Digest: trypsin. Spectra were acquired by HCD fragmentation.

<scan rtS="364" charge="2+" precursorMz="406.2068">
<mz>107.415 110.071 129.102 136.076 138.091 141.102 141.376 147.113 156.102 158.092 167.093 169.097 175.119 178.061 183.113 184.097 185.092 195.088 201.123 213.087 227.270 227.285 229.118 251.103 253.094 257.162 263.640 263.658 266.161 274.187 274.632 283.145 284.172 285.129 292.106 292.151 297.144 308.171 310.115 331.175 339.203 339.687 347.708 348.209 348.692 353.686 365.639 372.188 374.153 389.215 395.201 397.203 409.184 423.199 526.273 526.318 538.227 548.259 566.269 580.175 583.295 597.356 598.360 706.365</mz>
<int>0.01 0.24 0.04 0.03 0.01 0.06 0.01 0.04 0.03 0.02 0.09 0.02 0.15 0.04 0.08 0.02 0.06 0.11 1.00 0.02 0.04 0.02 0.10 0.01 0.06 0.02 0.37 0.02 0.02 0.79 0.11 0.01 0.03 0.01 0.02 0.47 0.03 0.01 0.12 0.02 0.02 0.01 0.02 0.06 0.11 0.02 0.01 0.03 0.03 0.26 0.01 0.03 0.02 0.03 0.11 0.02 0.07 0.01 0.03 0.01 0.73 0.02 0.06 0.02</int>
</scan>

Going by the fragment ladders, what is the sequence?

A precursor at m/z 406.2068 with charge 2+ means a neutral mass of 810.399 Da.

y ladder, read from the C-terminal end, beginning with water plus a proton (19.018):
y1 175.119: +156.101 = R
y2 274.187: +99.068 = V
y3 389.215: +115.028 = D
y4 526.273: +137.058 = H
y5 583.295: +57.022 = G
From the last y ion up to MH+: 228.11 = a mass that would fit D + L/I, or E + V, or M + P

Start at 1.007 (a proton) and follow the b series from the N-terminus:
b2 229.118: +228.111 = a mass that would fit D + L/I, or E + V, or M + P
b4 423.199: +194.081 = a mass that would fit G + H
b5 538.227: +115.028 = D
End of the b ladder to MH+ - H2O: 255.17 = a mass that would fit R + V

Sequence with mass gaps: [gap 228.111]GHDVR.

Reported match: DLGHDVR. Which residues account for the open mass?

- DL: calculated 228.111, observed 228.111
The whole peptide comes to 810.398 Da, against 810.399 measured.

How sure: confident
Interpreted peaks:
201.12  a2
274.19  y2
583.30  y5
292.15  y5++
263.64  y4++
389.22  y3
110.07  Imm-H
175.12  y1
310.12  int. GHD
526.27  y4
195.09  int. GH
348.69  y6++
229.12  b2
167.09  int. GH-CO
538.23  b5
253.09  int. HD
423.20  b4
566.27  y5-NH3
372.19  y3-NH3
397.20  parent-H2O++
409.18  int. GHDV
257.16  y2-NH3
158.09  y1-NH3
395.20  a4
308.17  int. LGH
283.15  y5-H2O++
339.69  y6-H2O++